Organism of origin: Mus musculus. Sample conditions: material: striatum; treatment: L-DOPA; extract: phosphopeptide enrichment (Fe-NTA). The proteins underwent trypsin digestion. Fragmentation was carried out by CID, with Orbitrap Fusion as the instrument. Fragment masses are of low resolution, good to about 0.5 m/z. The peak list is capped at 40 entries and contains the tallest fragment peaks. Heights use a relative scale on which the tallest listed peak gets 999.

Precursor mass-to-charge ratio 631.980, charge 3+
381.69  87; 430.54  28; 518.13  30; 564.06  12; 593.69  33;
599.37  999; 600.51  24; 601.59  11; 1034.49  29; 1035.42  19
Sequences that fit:
- (+229.16)-DVAHLGPDPHRQS(+79.97)R [low, 60%]
Measured neutral mass: 1892.918 Da
Fragment annotation:
381.69  87 y6-H3PO4++; 430.54  28 y6++; 518.13  30 b8++; 564.06  12 n/a; 593.69  33 n/a;
599.37  999 prec-H3PO4+++; 600.51  24 n/a; 601.59  11 n/a; 1034.49  29 b8+; 1035.42  19 b8+ 13C